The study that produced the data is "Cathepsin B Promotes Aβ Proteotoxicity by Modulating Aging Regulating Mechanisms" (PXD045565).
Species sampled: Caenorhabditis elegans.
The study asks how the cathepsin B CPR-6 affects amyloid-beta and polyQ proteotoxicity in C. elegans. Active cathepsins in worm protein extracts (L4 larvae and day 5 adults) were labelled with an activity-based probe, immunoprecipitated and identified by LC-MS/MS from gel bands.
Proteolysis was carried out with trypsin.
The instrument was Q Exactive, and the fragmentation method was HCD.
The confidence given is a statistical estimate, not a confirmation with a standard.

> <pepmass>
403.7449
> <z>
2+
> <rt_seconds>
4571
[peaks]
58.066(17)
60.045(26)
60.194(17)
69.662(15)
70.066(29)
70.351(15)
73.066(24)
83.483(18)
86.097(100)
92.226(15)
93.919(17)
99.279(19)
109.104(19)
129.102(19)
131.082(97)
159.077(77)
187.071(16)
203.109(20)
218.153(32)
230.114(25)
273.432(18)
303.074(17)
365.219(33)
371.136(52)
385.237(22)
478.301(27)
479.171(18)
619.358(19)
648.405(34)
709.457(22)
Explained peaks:
y2 218.153
y3 365.219
y4 478.301
y6 648.405
b2 159.077
b3 230.114
y1-H2O 129.102
a1 60.045
a2 131.082
imm. L/I 86.097
Sequence: SAAVIFAK
Reliability: very high, 98%
Mods: none; Share of listed intensity explained: 54%; Backbone bonds with an ion: 5 of 7; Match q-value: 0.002; Precursor neutral mass: 805.475 Da; Residues whose order the peaks leave open: S1-A2, A7-K8